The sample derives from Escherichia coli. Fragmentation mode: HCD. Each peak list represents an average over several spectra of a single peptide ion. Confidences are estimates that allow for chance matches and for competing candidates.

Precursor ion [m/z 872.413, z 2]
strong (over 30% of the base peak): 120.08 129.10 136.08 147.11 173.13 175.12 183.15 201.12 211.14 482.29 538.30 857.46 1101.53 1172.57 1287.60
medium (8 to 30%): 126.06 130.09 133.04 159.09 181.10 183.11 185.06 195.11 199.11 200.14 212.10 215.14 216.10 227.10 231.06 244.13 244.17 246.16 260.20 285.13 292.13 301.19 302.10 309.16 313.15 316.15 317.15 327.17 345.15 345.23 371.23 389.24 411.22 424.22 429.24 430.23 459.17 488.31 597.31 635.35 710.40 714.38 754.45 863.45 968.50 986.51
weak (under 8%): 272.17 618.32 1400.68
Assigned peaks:
ion	m/z
y_1	175.12
y_2	246.16
y_3	345.23
y_4	482.29
y_5	597.31
y_6	710.40
y_7	857.46
y_7++	429.24
y_8	986.51
y_9	1101.53
y_10	1172.57
y_11	1287.60
y_12	1400.68
y_8-H2O	968.50
a_2	201.12
a_3	316.15
internal-DAD	302.10
internal-N(deam)DLD	459.17
imm. F	120.08
Candidate peptides:
- IN(deam)DLDADEFLDHVAR 99%
Chemical formula: C75H114N20O28 | Monoisotopic mass: 1742.8111 Da | Backbone bonds with an ion: 12 of 14